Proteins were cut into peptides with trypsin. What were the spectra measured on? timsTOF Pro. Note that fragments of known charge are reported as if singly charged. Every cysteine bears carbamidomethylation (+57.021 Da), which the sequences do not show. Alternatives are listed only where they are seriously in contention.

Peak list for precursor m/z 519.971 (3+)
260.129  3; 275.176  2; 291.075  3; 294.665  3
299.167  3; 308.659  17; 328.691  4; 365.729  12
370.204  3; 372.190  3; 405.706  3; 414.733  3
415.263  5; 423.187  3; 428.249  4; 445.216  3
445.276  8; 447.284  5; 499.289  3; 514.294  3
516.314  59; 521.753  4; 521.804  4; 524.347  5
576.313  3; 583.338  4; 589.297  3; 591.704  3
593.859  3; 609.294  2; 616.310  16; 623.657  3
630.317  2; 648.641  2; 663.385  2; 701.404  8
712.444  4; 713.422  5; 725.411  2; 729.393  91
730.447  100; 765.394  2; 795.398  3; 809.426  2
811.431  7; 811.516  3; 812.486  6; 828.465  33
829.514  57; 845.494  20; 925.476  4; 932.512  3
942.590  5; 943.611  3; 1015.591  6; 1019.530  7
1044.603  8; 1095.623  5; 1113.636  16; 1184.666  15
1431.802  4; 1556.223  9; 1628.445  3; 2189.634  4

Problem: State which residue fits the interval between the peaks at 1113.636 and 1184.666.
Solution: With a residue mass of 71.037, alanine (A) matches the gap of 71.030.

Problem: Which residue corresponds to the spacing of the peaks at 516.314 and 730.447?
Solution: The interval measures 214.133 and matches lysine (K) with hydroxyisobutyrylation, residue mass 214.132.

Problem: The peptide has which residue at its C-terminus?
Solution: Lysine, written K.

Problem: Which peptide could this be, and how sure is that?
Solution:
- KQDFPLVK[+86.0368]AAVQK: 0.90

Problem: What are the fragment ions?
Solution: 260.129 [b4^2]; 275.176 [y2]; 308.659 [b5^2]; 365.729 [y6^2]; 372.190 [b3]; 414.733 [b7^2]; 415.263 [y7^2]; 428.249 [y4-NH3]; 445.276 [y4]; 499.289 [y5-NH3]; 514.294 [precursor-NH3^3]; 516.314 [y5]; 521.804 [b8^2]; 524.347 [int PLVK[+86.0368]]; 593.859 [y10^2]; 616.310 [b5]; 713.422 [y6-NH3]; 729.393 [b6]; 730.447 [y6]; 811.431 [b7-NH3]; 812.486 [y7-NH3]; 828.465 [b7]; 829.514 [y7]; 942.590 [y8]; 1095.623 [b9-H2O]; 1113.636 [b9]; 1184.666 [b10]